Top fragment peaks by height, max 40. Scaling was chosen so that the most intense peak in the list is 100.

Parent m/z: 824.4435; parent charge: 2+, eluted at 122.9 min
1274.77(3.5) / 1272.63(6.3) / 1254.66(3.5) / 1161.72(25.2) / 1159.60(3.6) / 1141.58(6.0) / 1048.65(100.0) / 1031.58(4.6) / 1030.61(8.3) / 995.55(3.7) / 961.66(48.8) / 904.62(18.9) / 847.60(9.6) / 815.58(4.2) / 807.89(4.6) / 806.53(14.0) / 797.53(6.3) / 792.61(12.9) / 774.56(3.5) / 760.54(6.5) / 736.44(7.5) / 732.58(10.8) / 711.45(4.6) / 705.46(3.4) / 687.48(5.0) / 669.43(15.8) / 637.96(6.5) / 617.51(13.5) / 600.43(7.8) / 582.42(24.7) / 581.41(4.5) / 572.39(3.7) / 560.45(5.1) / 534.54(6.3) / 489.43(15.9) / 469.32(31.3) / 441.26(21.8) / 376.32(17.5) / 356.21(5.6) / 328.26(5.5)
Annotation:
y(1) +K(tmt) 376.32
y(2) +L 489.43
y(3) +A 560.45
y(4) +G 617.51
y(5) +D 732.58
y(6) +D 847.60
y(7) +G 904.62
y(8) +G 961.66
y(9) +S 1048.65
y(10) +L 1161.72
y(10)^2 581.41
y(11) +L 1274.77
y(11)^2 637.96
y(12)^2 +F 711.45
b(6) 687.48
b(12) 1159.60
b(13) +L 1272.63
y(9)-H2O 1030.61
b(3)-H2O 356.21
b(4)-H2O 469.32
b(5)-H2O 582.42
b(6)-H2O 669.43
b(12)-H2O 1141.58
b(13)-H2O 1254.66
a(5) 572.39
precursor-H2O^2 815.58
Best hit: EPFLLSGGDDGALK(tmt) - 99%
Modified residues: a TMT 6/10/11-plex tag on K14 | Mass error: +0.4 ppm | Intensity explained: 79% | Species: Homo sapiens | Observed mass: 1646.872 Da

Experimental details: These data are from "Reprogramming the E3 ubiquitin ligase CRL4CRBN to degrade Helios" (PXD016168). Species of origin: Homo sapiens. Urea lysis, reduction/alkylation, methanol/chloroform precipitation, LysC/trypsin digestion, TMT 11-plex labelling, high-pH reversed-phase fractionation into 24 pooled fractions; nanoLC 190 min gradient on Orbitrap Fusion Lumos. Conditions of this sample: run type: fraction series; strain: Jurkat; material: cells; health: T-cell acute lymphoblastic leukemia cell line; time: 4 hours; tmt channels: vehicle (DMSO) x3, ALV1 1 µM, ALV2 1 µM; fraction: 15. Proteins were proteolysed with trypsin. Tandem mass spectra were obtained on Orbitrap Fusion Lumos by means of CID fragmentation. Low-resolution MS/MS; allow 0.5 m/z on fragment masses.